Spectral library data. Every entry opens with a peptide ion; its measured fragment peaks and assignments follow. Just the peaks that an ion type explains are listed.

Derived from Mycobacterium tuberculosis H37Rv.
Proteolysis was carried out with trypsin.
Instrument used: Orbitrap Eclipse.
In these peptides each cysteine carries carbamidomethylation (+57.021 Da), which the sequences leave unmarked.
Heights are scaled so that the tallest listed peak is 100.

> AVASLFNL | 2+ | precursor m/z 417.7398
120.081 [100%] <immonium F>
143.118 [89%] <a2+>
254.150 [45%] <internal-ASL-H2O>
171.113 [31%] <b2+>
311.172 [26%] <b4-H2O+>
330.184 [23%] <internal-SLF-H2O>
132.102 [15%] <y1+>
262.119 [13%] <internal-FN>
242.150 [12%] <b3+>
329.182 [11%] <b4+>
229.119 [11%] <y2-NH3+>
201.124 [9%] <internal-SL>
173.129 [9%] <internal-SL-CO>
233.165 [8%] <internal-LF-CO>
376.188 [8%] <y3-NH3+>
246.146 [8%] <y2+>
424.257 [8%] <b5-H2O+>
183.113 [8%] <internal-SL-H2O>
272.161 [7%] <internal-ASL>
240.134 [7%] <internal-VAS-H2O>
414.272 [5%] <a5+>
261.160 [5%] <internal-LF>
159.076 [5%] <internal-AS>
258.147 [4%] <internal-VAS>
348.193 [3%] <internal-SLF>
371.231 [3%] <internal-VASL>
228.135 [2%] <y2-H2O+>
141.066 [2%] <internal-AS-H2O>
393.216 [2%] <y3+>
375.204 [2%] <y3-H2O+>
442.266 [2%] <b5+>
Probability correct: 99%